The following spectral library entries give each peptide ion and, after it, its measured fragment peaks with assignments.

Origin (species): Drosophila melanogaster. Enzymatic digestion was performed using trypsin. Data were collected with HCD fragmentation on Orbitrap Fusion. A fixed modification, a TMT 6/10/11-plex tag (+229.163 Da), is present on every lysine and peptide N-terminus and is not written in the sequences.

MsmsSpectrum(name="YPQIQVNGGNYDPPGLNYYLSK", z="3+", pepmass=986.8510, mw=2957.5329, mz_values=[136.075,155.081,167.081,172.071,175.119,195.112,226.118,228.133,230.170,242.149,248.180,250.118,252.133,268.165,278.113,309.675,326.109,337.222,339.202,365.217,365.237,376.274,382.208,393.232,462.233,463.306,467.260,479.261,490.284,517.275,545.270,566.327,576.390,590.349,614.327,618.343,642.320,642.362,690.888,703.432,731.427,739.453,777.390,821.413,831.490,859.485,902.516,930.558,958.553,1002.570,1016.560,1072.595,1129.625,1186.544,1186.661,1225.648,1283.717,1300.681,1380.769,1463.743,1561.748,1562.743,1578.766,1579.772], intensity_values=[22,15,8,10,10,6,20,8,100,8,6,8,20,11,7,9,5,22,11,11,31,56,18,75,13,71,16,16,6,7,10,9,66,17,10,79,13,17,84,31,62,68,9,6,13,73,34,6,37,10,34,16,10,7,19,7,38,10,42,4,6,8,18,22], label=["Y immonium","int PG","","int NG","","int PP","int PQ","int QV","intact tag","int QI","","int NY-CO","int PPG","int PGL","int NY","","","","int PQI","int PPGL","a1","y1","int PGLN","b1","","y2","int PQIQ","int PPGLN","b2","","int PGLNY","int PQIQV","y3","a3","","b3","int PPGLNY","y9++","y10++","a4","b4","y4","","y12-NH3++","a5","b5","y5","a6","b6","","y6","b7","b8","","","","y9","b10","y10","b11","b12-NH3","b12-NH3 isotope","b12","b12 isotope"])
Match probability: 0.99

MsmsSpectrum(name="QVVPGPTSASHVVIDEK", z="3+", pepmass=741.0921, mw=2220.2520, mz_values=[155.082,179.093,197.104,207.088,209.140,225.099,230.171,237.135,250.119,318.193,324.167,330.234,335.172,336.203,353.183,358.229,376.276,387.167,404.193,422.204,423.236,429.303,440.215,454.775,457.298,480.280,487.309,489.285,493.242,505.319,524.804,528.372,534.817,555.365,556.367,580.274,598.284,620.347,622.853,631.858,636.850,645.855,681.392,695.390,707.349,710.442,717.333,733.431,735.344,744.924,831.498,832.500,833.457,834.412,908.543,931.569,933.482,995.575,1038.618,1066.612,1068.627,1125.650,1135.634,1153.644], intensity_values=[2,2,5,2,7,6,22,5,2,3,4,4,7,2,4,18,16,3,4,3,1,5,1,2,33,7,3,3,4,36,3,6,2,3,100,4,4,27,3,8,13,11,3,6,3,21,2,34,4,3,2,55,5,3,4,21,2,3,2,7,4,2,9,18], label=["int PG","","int SH-CO","int SH-H2O","int HV-CO","int SH","intact tag","int HV","","","int SHV","a1","","int HVV","int PGPT","b1","y1","","","","int SHVV","a2","int PGPTS","","b2","","y2-H2O","","","y2","","a3","y7++","","b3","","","y3","","","b11-H2O++","b11++","","b12++","","b5","","y4","","b13++","","y5","y14++","","b7","y6","","b8","a9","b9","y7","a10","b10-H2O","b10"])
Match probability: 0.99

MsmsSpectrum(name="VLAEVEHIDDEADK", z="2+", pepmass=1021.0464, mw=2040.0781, mz_values=[173.149,176.159,186.153,188.159,223.155,230.170,251.150,267.108,301.243,314.170,328.253,329.238,366.176,376.274,414.326,442.321,481.203,485.363,491.301,495.218,513.358,562.338,566.255,610.245,614.406,642.401,651.344,673.370,679.339,691.381,713.474,741.469,796.309,806.407,842.517,870.511,921.434,979.576,1007.570,1012.541,1034.518,1120.654,1121.656,1171.577,1235.680,1236.683,1282.610,1300.619,1350.707,1351.710,1399.687,1400.690,1480.752,1511.716,1528.728,1529.731,1599.766,1600.769,1665.813,1666.816,1712.849,1713.853,1883.956,1884.957], intensity_values=[3,5,4,4,3,100,3,4,34,3,4,58,5,75,6,42,3,4,14,3,35,19,3,4,13,75,3,5,6,30,7,31,4,25,6,52,29,9,22,4,18,6,6,17,7,7,3,9,6,10,5,7,3,3,3,4,3,6,3,7,3,6,5,7], label=["","","","","int HI-CO","intact tag","int HI","int EH","a1","int LAE","","b1","int VEH","y1","a2","b2","int HIDD","a3","y2","int EVEH","b3","y3","","","a4","b4","","y4-H2O","","y4","a5","b5","","y5","a6","b6","y6","a7","b7","","y7","b8","b8 isotope","y8","b9","b9 isotope","y9-H2O","y9","b10","b10 isotope","y10","y10 isotope","","y11-NH3","y11","y11 isotope","y12","y12 isotope","b13","","y13","y13 isotope","",""])
Match probability: 0.99

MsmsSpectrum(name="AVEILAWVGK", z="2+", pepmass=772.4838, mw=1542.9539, mz_values=[120.081,136.076,159.092,173.150,176.160,186.153,188.160,230.170,248.181,273.212,301.207,315.259,329.238,343.207,343.254,372.280,376.275,400.275,433.297,436.240,442.322,443.281,471.759,475.344,501.323,529.318,532.365,556.365,571.365,576.391,588.428,614.407,642.402,657.413,685.408,699.424,718.445,727.492,755.486,763.479,770.461,774.507,789.482,826.523,871.472,902.566,928.547,942.509,956.540,984.608,1012.603,1015.650,1055.594,1056.596,1069.623,1111.669,1144.691,1168.691,1201.713,1243.761,1314.796,1385.834,1386.835,1388.843], intensity_values=[13,4,10,5,5,4,5,96,7,16,37,7,5,4,10,12,48,35,55,4,4,6,4,10,18,100,34,7,6,5,6,15,62,5,13,6,36,4,51,4,12,6,36,63,15,35,4,21,11,7,14,17,8,9,10,9,10,8,5,6,5,9,18,19], label=["","","W immonium","","","","","intact tag","","a1","b1","","","","","a2","y1","b2","y2","","","","","","a3","b3","y3","","","","","a4","b4","","","","y4","a5","b5","prec-H2O++","","","y5","b6","","y6","","","","a7","b7","y7","","","","b8","y8","b9","","y9","","","",""])
Match probability: 0.99

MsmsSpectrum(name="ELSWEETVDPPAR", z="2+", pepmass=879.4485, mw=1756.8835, mz_values=[169.097,175.119,230.170,266.149,283.176,284.160,326.181,331.217,343.208,359.212,376.275,380.228,406.208,422.250,423.234,440.260,444.301,472.296,531.333,541.317,559.328,693.339,717.412,727.397,745.407,846.455,874.449,975.496,1003.491,1076.545,1086.529,1104.538,1185.597,1203.606,1300.623,1318.633], intensity_values=[1,6,8,1,4,4,5,5,2,12,2,5,1,5,10,100,3,8,2,2,11,1,3,2,4,2,8,2,7,1,2,4,1,1,2,14], label=["int PA","y1","intact tag","int PPA","","","y3-NH3","a1","y3","b1","","","","y4-H2O","y4-NH3","y4","a2","b2","a3","b3-H2O","b3","","a4","b4-H2O","b4","a5","b5","a6","b6","a7","b7-H2O","b7","b8-H2O","b8","b9-H2O","b9"])
Match probability: 0.99

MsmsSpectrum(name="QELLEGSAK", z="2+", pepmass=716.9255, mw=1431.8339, mz_values=[136.076,173.150,175.119,175.157,176.160,186.153,188.160,229.167,230.170,243.134,247.197,248.181,272.135,287.192,301.208,330.130,330.234,344.145,358.229,372.281,376.276,400.276,415.183,447.313,459.277,487.272,514.319,515.221,528.335,534.346,572.361,591.367,600.356,627.403,685.446,695.430,702.399,707.920,708.415,713.441,720.410,790.466,814.488,833.494,842.483,899.505,946.579,958.450,958.541,968.527,986.537,1039.562,1057.564,1075.626,1186.656,1203.680,1257.700,1260.706,1274.717,1275.604,1275.717,1276.596,1277.724,1278.604], intensity_values=[7,5,4,3,7,5,7,3,100,3,5,5,5,3,8,4,23,3,44,5,36,10,4,19,18,79,6,3,5,15,14,61,62,6,7,4,8,8,12,42,43,3,7,38,39,14,26,4,6,3,14,4,7,20,3,11,6,6,22,3,44,5,44,8], label=["","","","","","","","","intact tag","int EL","","","","","","","a1","","b1","","y1","","","y2","a2","b2","","","","y3","a3","y4","b3","","a4","b4-H2O","y5-H2O","prec-H2O++","prec-NH3++","b4","y5","","a5","y6","b5","b6","y7","","a7","b7-H2O","b7","b8-H2O","b8","y8","","","","","","","","","",""])
Match probability: 0.99